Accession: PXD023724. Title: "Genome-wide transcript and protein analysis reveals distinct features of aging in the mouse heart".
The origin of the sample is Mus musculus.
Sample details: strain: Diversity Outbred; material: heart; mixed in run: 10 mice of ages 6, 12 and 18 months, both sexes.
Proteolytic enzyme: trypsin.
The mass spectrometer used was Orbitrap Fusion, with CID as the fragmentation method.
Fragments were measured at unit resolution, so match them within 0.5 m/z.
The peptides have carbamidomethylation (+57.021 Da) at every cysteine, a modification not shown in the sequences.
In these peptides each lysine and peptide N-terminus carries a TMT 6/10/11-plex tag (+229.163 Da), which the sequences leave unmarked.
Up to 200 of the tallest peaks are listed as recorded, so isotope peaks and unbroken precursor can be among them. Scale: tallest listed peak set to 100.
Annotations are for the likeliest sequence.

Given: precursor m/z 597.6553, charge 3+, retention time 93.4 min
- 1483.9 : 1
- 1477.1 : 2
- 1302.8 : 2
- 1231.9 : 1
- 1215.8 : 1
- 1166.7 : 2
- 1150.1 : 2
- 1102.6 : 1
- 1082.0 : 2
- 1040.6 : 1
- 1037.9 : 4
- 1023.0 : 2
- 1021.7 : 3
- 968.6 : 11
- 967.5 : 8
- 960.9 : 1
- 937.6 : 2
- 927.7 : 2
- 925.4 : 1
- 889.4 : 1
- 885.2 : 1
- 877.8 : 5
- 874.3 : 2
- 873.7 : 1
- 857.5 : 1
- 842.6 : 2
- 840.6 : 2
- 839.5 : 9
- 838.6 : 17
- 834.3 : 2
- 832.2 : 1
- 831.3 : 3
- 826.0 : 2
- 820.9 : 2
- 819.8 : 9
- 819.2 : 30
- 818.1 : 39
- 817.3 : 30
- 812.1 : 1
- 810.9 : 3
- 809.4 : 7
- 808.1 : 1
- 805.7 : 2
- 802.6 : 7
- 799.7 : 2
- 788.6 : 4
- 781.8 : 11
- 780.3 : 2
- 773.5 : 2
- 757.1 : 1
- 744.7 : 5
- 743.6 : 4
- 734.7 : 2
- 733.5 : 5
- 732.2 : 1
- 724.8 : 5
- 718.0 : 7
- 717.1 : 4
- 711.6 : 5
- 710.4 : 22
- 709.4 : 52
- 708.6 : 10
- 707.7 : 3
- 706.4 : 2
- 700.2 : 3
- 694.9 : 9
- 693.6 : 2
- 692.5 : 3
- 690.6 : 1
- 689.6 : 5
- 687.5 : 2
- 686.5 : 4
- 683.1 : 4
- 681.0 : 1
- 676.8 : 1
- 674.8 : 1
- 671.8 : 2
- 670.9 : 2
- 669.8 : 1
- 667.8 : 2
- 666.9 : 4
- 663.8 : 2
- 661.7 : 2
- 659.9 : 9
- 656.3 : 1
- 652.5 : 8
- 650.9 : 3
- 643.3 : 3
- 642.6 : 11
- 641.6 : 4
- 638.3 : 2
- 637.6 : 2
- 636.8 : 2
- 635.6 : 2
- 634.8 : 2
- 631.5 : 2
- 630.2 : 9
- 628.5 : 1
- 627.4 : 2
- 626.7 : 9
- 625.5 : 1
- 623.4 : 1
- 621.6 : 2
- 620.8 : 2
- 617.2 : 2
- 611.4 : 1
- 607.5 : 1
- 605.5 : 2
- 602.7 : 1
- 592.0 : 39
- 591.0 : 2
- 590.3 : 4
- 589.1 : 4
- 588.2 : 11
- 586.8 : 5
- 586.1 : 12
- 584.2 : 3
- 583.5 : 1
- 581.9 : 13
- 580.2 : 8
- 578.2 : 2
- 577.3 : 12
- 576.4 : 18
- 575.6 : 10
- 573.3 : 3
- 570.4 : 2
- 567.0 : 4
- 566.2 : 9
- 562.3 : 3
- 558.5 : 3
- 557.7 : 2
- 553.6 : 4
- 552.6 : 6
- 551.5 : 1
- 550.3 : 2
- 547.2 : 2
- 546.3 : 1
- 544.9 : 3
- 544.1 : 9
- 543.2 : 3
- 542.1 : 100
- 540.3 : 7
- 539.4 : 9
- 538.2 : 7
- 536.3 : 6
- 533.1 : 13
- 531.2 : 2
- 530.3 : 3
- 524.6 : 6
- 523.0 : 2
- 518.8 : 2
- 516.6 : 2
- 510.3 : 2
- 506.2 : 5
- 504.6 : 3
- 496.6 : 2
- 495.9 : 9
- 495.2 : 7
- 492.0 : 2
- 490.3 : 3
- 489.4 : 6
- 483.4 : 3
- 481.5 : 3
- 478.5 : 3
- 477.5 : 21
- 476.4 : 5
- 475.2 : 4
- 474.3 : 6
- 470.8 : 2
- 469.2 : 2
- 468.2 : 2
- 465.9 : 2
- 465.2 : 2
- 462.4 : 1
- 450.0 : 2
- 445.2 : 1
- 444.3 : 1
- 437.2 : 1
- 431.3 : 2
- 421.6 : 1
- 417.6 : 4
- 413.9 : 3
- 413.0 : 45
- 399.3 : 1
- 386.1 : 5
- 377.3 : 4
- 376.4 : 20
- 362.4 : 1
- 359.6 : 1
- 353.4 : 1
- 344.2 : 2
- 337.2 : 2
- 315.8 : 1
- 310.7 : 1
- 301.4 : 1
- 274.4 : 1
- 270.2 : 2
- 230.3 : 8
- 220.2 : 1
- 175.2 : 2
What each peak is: 376.4 [y1 +K] | 489.4 [y2 +L] | 576.4 [y3 +S] | 689.6 [y4 +I] | 802.6 [y5 +I] | 477.5 [y6^2 +E[Cation:Na]] | 542.1 [y7^2 +E] | 344.2 [b1 +N] | 709.4 [b4 +SYD] | 838.6 [b5 +E] | 708.6 [b10^2] | 558.5 [y3-H2O] | 533.1 [y7-H2O^2] | 566.2 [a3] | 592.0 [precursor-H2O^3] | 377.3 [y1 M+1] | 690.6 [y4 M+1] | 710.4 [b4 M+1] | 839.5 [b5 M+1]
Peptide: NSYDEEIISLK + a sodium ion in place of a proton (+21.982 Da) (site open)
Chance of being right: 90%
Taxon: Mus musculus
Measured neutral mass: 1789.944 Da